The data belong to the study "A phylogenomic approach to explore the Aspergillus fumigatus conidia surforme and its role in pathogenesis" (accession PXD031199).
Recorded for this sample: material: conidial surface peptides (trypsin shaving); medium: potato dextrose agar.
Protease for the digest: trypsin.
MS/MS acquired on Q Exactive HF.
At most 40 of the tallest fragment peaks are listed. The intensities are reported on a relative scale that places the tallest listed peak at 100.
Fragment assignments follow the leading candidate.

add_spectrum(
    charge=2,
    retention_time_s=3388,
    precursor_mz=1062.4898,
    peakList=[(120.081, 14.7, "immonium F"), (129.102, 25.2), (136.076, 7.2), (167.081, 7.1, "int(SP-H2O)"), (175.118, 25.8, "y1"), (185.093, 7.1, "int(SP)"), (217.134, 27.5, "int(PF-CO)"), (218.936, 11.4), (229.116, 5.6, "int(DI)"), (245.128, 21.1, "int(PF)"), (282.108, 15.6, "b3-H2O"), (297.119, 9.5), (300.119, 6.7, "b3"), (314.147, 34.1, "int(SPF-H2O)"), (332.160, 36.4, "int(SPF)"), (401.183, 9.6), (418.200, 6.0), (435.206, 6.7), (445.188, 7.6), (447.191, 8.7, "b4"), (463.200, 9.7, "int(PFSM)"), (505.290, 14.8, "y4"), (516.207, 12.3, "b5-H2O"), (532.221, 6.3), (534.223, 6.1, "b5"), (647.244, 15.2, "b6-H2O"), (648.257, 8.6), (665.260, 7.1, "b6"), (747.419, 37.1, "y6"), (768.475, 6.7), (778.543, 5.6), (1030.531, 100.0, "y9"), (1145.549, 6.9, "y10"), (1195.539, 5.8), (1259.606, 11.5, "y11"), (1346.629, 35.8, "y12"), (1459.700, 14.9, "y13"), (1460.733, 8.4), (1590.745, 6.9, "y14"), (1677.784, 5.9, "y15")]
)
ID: DSPFSMISNDPADIEAMKR - 99%
Monoisotopic mass: 2122.9663 Da; Mass error: -0.6 ppm; Intensity explained: 80%; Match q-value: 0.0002